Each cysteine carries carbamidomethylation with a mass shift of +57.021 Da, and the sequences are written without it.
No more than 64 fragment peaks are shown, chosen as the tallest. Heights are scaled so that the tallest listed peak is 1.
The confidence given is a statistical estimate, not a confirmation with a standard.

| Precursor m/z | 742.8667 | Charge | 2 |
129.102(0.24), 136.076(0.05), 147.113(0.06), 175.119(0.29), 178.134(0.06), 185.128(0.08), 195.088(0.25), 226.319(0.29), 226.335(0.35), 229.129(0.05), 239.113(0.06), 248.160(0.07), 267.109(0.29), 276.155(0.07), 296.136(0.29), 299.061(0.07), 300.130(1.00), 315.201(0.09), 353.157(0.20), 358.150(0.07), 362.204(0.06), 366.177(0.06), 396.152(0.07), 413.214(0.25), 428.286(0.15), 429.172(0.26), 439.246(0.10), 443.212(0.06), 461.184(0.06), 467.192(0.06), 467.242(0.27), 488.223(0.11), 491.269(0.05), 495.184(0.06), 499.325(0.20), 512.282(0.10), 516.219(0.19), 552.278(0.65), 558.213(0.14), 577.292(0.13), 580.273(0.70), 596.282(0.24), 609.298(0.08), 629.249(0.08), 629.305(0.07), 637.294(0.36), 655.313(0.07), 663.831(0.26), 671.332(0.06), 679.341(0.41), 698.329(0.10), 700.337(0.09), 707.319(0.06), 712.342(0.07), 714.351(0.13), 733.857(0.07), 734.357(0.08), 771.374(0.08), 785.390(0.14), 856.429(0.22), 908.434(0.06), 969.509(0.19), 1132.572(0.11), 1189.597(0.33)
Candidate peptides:
  SAHGYIAAHQSNTK: very high, 99%
Elemental formula: C63H97N21O21
Calculated monoisotopic mass: 1483.7168 Da
Precursor error: +1.4 ppm
Share of listed intensity explained: 31%
Cleavages seen: 11 of 13
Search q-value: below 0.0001
Order not shown by the fragments: S1-A2, Q10-S11
Marked peaks:
129.102(0.24) "y1-H2O", 136.076(0.05) "imm. Y", 147.113(0.06) "y1", 175.119(0.29) "unknown", 178.134(0.06) "unknown", 185.128(0.08) "unknown", 195.088(0.25) "unknown", 226.319(0.29) "unknown", 226.335(0.35) "unknown", 229.129(0.05) "unknown", 239.113(0.06) "unknown", 248.160(0.07) "y2", 267.109(0.29) "unknown", 276.155(0.07) "unknown", 296.136(0.29) "b3", 299.061(0.07) "unknown", 300.130(1.00) "unknown", 315.201(0.09) "unknown", 353.157(0.20) "b4", 358.150(0.07) "HGY internal", 362.204(0.06) "y3", 366.177(0.06) "unknown", 396.152(0.07) "unknown", 413.214(0.25) "unknown", 428.286(0.15) "unknown", 429.172(0.26) "unknown", 439.246(0.10) "unknown", 443.212(0.06) "unknown", 461.184(0.06) "unknown", 467.192(0.06) "unknown", 467.242(0.27) "unknown", 488.223(0.11) "a5", 491.269(0.05) "unknown", 495.184(0.06) "unknown", 499.325(0.20) "unknown", 512.282(0.10) "unknown", 516.219(0.19) "b5", 552.278(0.65) "unknown", 558.213(0.14) "unknown", 577.292(0.13) "y5", 580.273(0.70) "unknown", 596.282(0.24) "unknown", 609.298(0.08) "unknown", 629.249(0.08) "unknown", 629.305(0.07) "b6", 637.294(0.36) "unknown", 655.313(0.07) "y12-NH3(2+)", 663.831(0.26) "y12(2+)", 671.332(0.06) "unknown", 679.341(0.41) "unknown", 698.329(0.10) "unknown", 700.337(0.09) "b7", 707.319(0.06) "unknown", 712.342(0.07) "unknown", 714.351(0.13) "y6", 733.857(0.07) "prec-H2O(2+)", 734.357(0.08) "prec-NH3(2+)", 771.374(0.08) "b8", 785.390(0.14) "y7", 856.429(0.22) "y8", 908.434(0.06) "b9", 969.509(0.19) "y9", 1132.572(0.11) "y10", 1189.597(0.33) "y11"

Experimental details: The sample comes from Rattus norvegicus. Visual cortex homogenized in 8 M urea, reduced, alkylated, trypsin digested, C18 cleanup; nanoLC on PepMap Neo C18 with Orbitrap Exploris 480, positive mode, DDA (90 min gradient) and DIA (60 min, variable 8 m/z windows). The sample: strain: Brown Norway; material: visual cortex; treatment: orchiectomy. Protease for the digest: trypsin. Acquisition was done on Orbitrap Exploris 480.